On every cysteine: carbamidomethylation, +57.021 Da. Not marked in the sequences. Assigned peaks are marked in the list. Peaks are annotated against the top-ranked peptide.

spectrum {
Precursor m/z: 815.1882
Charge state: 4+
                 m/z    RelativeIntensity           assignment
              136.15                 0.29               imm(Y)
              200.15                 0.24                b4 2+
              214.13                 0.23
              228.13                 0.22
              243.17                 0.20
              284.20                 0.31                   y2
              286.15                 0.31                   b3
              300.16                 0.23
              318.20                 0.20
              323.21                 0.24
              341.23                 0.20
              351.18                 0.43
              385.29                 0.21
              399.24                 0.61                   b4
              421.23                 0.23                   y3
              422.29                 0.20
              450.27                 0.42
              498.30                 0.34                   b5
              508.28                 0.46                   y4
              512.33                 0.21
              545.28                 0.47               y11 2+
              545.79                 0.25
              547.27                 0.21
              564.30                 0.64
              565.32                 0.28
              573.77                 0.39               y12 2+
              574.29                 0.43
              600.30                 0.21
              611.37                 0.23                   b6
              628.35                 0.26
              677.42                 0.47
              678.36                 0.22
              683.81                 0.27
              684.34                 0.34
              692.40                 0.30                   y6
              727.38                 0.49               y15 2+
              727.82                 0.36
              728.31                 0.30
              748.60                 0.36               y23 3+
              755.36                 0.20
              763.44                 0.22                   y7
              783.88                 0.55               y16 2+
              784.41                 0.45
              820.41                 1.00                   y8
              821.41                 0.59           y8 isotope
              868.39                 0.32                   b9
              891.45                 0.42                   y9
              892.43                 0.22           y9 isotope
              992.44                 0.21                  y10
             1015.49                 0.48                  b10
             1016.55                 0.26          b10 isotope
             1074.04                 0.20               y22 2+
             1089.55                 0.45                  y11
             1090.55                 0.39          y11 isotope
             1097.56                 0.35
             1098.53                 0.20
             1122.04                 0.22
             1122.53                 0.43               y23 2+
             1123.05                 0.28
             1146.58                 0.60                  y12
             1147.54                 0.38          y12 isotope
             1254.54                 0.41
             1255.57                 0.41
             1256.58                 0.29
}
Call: VGELVIEAGFPPGVVNILSGYGPTAGAAISHHK
Match confidence: confident, 99%
Backbone bonds with an ion: 19 of 32; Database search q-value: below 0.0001; Protein match: Aldehyde dehydrogenase (Acceptor) (Tery_2599, Q111M9); Location: 199-231

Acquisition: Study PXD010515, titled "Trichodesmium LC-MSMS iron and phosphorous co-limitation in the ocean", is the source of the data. This sample is of Trichodesmium erythraeum IMS101 origin. Recorded for this sample: strain: IMS101. Digestion: trypsin. Source instrument: Orbitrap Fusion. Fragment m/z values are accurate only to about 0.5.